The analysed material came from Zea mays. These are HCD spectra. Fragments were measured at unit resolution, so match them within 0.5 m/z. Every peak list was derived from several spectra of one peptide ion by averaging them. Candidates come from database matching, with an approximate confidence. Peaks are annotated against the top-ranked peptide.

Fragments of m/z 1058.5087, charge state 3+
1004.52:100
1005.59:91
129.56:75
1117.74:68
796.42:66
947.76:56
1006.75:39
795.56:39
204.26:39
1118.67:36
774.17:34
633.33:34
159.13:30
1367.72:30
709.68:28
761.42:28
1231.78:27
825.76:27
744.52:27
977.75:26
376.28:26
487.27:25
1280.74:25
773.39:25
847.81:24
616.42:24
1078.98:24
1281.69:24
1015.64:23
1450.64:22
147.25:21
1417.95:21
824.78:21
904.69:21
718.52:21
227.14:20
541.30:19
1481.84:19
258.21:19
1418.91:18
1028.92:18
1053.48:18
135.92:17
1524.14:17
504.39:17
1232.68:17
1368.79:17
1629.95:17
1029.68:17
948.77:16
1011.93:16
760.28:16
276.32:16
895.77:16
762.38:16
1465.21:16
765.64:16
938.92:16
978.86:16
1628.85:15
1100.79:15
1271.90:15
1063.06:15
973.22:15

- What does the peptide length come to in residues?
  Length: 26 residues.

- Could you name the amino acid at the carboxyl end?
  Lysine (K)

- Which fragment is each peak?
  y1 147.25, y2 204.26, y4 376.28, y5 504.39, y6 633.33, y7 761.42, y9 1004.52, y10 1117.74, y11 1280.74, y12 1367.72, y13 1481.84, y14 1628.85, b2 276.32, b6 795.56, b10 1231.78, b11 1417.95, b11^2+ 709.68, b15^2+ 947.76, b16^2+ 1028.92, y5-NH3 487.27, b2-H2O 258.21, b10^2+ or y6-NH3 616.42, immonium W 159.13, y7 M+1 762.38, y10 M+1 1118.67, b10 M+1 1232.68, y11 M+1 1281.69, y12 M+1 1368.79, b11 M+1 1418.91, y14 M+1 1629.95

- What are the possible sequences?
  {"KFESFRPLPEWQFNSYLGWQEQGDGK": "99%"}

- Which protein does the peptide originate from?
  Sulfite reductase [ferredoxin], chloroplastic (SIR, O23813), residues 392 to 417.